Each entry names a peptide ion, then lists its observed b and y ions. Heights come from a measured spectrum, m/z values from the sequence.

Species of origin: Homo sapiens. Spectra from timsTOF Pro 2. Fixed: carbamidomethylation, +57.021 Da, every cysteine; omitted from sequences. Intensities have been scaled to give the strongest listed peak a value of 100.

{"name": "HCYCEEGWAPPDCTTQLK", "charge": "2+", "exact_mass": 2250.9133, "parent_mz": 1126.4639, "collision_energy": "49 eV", "peaks": [[298.0968,34,"b2"],[489.3031,73,"y4"],[590.3508,44,"y5"],[621.1908,100,"b4"],[750.2334,66,"b5"],[936.2975,66,"b7"],[962.4612,31,"y8"],[1059.5139,69,"y9"],[1122.3768,52,"b8"],[1130.5510,53,"y10"],[1193.4139,61,"b9"]]}

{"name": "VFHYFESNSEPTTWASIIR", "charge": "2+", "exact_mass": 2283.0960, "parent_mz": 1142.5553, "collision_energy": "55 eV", "peaks": [[384.2030,100,"b3"],[488.3191,38,"y4"],[547.2664,72,"b4"],[559.3562,32,"y5"],[694.3348,58,"b5"],[745.4355,35,"y6"],[823.3774,40,"b6"],[846.4832,30,"y7"],[910.4094,59,"b7"],[1024.4523,12,"b8"],[1044.5836,38,"y9"],[1173.6262,33,"y10"],[1240.5270,38,"b10"],[1260.6583,65,"y11"],[1374.7012,18,"y12"],[1461.7333,5,"y13"]]}

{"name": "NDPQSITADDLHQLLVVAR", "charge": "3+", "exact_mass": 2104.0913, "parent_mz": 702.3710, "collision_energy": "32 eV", "peaks": [[444.2929,25,"y4"],[524.8349,35,"y9^2"],[557.3770,29,"y5"],[639.8619,49,"y11^2"],[654.2968,22,"b12^2"],[670.4610,24,"y6"],[675.3804,33,"y12^2"],[725.9042,100,"y13^2"],[782.4463,55,"y14^2"],[798.5196,31,"y7"],[825.9623,26,"y15^2"],[889.9916,34,"y16^2"],[935.5785,31,"y8"],[938.5180,63,"y17^2"],[1048.6626,18,"y9"],[1163.6896,19,"y10"]]}

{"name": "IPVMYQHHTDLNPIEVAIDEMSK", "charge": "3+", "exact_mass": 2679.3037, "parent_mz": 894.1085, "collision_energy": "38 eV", "peaks": [[604.3163,46,"b5"],[609.2549,47,"y5"],[611.7873,79,"b10^2"],[616.3156,100,"y11^2"],[668.3293,82,"b11^2"],[673.3370,69,"y12^2"],[722.3389,67,"y6"],[725.3508,77,"b12^2"],[732.3749,48,"b6"],[773.8772,47,"b13^2"],[793.3760,6,"y7"],[830.4193,48,"b14^2"],[869.4338,16,"b7"],[892.4445,47,"y8"],[894.9406,77,"b15^2"],[1006.4927,79,"b8"],[1021.4871,56,"y9"],[1039.0046,47,"y18^2"],[1107.5404,76,"b9"],[1134.5710,52,"y10"],[1186.0565,20,"y20^2"],[1231.6239,77,"y11"],[1235.5907,41,"y21^2"],[1345.6667,26,"y12"]]}

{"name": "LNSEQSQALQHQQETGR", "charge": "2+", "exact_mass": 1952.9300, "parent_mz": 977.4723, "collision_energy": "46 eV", "peaks": [[315.1663,100,"b3"],[590.2892,30,"y5"],[659.2995,44,"b6"],[718.3478,50,"y6"],[855.4067,49,"y7"],[858.3952,39,"b8"],[971.4792,45,"b9"],[983.4653,60,"y8"],[1096.5494,43,"y9"],[1364.6553,26,"b12"]]}

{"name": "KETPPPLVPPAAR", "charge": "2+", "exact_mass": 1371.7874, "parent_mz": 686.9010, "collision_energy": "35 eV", "peaks": [[359.1925,96,"b3"],[511.2987,76,"y5"],[610.3671,100,"y6"],[723.4512,40,"y7"],[820.5040,53,"y8"],[862.5033,56,"b8"],[917.5567,100,"y9"],[1014.6095,31,"y10"]]}

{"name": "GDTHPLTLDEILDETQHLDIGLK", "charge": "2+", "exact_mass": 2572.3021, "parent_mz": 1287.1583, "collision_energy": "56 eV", "peaks": [[411.1623,100,"b4"],[545.3293,88,"y5"],[621.2991,52,"b6"],[658.4134,83,"y6"],[795.4723,44,"y7"],[835.4308,64,"b8"],[1153.6212,47,"y10"]]}

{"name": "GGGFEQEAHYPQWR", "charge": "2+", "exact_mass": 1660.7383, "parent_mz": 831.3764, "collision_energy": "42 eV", "peaks": [[319.1401,100,"b4"],[448.1827,82,"b5"],[489.2568,72,"y3"],[586.3096,49,"y4"],[705.2839,32,"b7"],[749.3729,85,"y5"],[776.3210,52,"b8"],[886.4318,42,"y6"],[913.3799,68,"b9"],[957.4689,83,"y7"],[1076.4432,49,"b10"],[1086.5116,39,"y8"],[1214.5702,68,"y9"]]}

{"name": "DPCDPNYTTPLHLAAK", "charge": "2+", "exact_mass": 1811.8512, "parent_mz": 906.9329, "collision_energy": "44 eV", "peaks": [[289.1870,60,"y3"],[373.1176,51,"b3"],[402.2711,45,"y4"],[488.1446,73,"b4"],[585.1973,41,"b5"],[699.2403,36,"b6"],[749.4669,44,"y7"],[850.5145,35,"y8"],[862.3036,100,"b7"],[951.5622,38,"y9"],[963.3513,38,"b8"],[1064.3989,6,"b9"],[1325.7212,23,"y12"]]}

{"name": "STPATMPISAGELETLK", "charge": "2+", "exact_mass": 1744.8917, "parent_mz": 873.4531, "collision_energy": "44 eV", "peaks": [[458.2245,32,"b5"],[490.2871,51,"y4"],[589.2650,63,"b6"],[686.3178,24,"b7"],[789.4352,100,"y7"],[947.5044,17,"y9"],[1157.6412,100,"y11"],[1288.6818,13,"y12"],[1389.7294,38,"y13"]]}